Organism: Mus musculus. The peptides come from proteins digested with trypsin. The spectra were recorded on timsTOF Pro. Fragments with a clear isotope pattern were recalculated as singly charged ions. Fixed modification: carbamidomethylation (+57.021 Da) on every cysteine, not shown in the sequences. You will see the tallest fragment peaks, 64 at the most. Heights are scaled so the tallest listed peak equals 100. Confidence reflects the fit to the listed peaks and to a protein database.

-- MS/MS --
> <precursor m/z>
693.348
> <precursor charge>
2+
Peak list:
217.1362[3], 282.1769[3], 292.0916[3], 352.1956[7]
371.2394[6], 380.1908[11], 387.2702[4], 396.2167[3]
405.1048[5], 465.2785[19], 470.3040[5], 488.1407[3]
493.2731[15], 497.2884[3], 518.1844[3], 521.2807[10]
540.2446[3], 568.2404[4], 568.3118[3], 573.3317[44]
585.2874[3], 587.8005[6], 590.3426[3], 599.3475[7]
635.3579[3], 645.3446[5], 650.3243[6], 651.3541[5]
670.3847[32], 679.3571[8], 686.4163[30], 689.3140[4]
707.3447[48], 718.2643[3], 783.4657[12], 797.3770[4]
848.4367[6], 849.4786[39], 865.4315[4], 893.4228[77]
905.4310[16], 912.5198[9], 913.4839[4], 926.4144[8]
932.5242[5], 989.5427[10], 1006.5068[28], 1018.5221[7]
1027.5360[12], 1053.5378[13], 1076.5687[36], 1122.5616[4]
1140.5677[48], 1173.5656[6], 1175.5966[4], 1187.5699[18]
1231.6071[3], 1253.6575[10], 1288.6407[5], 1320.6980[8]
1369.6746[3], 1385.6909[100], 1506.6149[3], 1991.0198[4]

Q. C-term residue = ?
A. The residue is arginine (R).

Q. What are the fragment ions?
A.
521.2807 → y4+
650.3243 → y5+ +E
707.3447 → y6+ +G
893.4228 → y7+ +W
1006.5068 → y8+ +L
587.8005 → y10++ +PA
1231.6071 → y11+ +G
1288.6407 → y12+ +G
380.1908 → b5+
493.2731 → b6+ +L
679.3571 → b7+ +W
352.1956 → a5+
465.2785 → a6+
651.3541 → a7+
1385.6909 → precursor+

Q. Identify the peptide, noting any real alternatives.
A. PGGPALWGEAFQR (prob. 99%)

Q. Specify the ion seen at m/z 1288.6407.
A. Peak m/z 1288.6407 -> y12+: the last 12 residues (GGPALWGEAFQR), charge 1+.

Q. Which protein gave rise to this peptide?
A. Nipsnap homolog 3A (Nipsnap3a, B1AWZ3), residues 155 to 167.

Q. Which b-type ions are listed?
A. b5, b6 and b7.